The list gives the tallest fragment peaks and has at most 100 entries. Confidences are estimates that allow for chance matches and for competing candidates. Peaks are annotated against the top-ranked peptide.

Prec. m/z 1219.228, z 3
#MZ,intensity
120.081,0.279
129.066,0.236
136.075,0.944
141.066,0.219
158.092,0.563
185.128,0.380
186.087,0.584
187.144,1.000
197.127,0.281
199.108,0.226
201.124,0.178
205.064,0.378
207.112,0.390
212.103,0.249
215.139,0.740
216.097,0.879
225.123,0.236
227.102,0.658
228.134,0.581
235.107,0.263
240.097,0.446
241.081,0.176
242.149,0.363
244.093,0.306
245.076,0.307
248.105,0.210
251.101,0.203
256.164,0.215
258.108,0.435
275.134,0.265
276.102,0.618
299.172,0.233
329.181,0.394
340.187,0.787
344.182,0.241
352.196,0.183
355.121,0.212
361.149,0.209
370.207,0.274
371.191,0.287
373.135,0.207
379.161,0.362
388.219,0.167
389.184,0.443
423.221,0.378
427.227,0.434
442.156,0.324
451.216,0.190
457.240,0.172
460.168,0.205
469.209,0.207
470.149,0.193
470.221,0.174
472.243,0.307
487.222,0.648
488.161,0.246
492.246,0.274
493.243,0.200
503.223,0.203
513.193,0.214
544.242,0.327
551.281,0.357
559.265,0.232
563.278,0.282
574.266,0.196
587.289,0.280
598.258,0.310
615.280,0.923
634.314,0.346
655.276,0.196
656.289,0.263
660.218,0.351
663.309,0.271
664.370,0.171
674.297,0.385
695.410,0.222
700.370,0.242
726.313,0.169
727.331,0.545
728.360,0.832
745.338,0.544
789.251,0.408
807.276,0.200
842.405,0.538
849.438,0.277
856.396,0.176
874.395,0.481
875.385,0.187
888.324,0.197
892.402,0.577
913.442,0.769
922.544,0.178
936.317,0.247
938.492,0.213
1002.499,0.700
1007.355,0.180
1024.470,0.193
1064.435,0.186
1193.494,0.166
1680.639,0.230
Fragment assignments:
275.13	y3
388.22	y4
663.31	y7
1002.50	y10
215.14	b2
344.18	b3
472.24	b4
559.27	b5
674.30	b6
745.34	b7
892.40	b8
1064.44	b10
1193.49	b11
1680.64	b15
258.11	y3-NH3
370.21	y4-H2O
371.19	y4-NH3
938.49	y10-CH4SO
197.13	b2-H2O
656.29	b6-H2O
727.33	b7-H2O
874.40	b8-H2O
875.39	b8-NH3
187.14	a2
242.15	int(GAL)
256.16	int(LAA)
276.10	int(M[Oxidation]GA)
299.17	int(ALN)
329.18	int(SQL)
340.19	int(PEI)
361.15	int(YSQ-H2O)
373.14	int(EDQ)
379.16	int(YSQ)
389.18	int(IM[Oxidation]GA)
457.24	int(SQLQ)
460.17	int(EQSD)
487.22	int(PEIM[Oxidation])
488.16	int(DEDQ)
492.25	int(YSQL)
544.24	int(PEIM[Oxidation]G)
615.28	int(PEIM[Oxidation]GA)
120.08	F immonium
136.08	Y immonium
Candidates, best first:
  TIEQSDAFGDEDQDEVLAAYSQLQPEIM[Oxidation]GALNAA, fairly high, 90%
Mods: oxidation on M28
Molecular formula: C155H239N39O61S
Calculated monoisotopic mass: 3654.6519 Da
Share of listed intensity explained: 48%
Cleavages seen: 14 of 33
Source protein: Hydrophobic surface binding protein A-domain-containing protein (ALT_0314, A0AAN6BRX2)
Protein positions: 76-109

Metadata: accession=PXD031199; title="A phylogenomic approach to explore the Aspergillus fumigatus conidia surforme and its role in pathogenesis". Sample details: material: conidial surface peptides (trypsin shaving); medium: potato dextrose agar. Proteolysis was carried out with trypsin. Acquisition instrument: Q Exactive HF.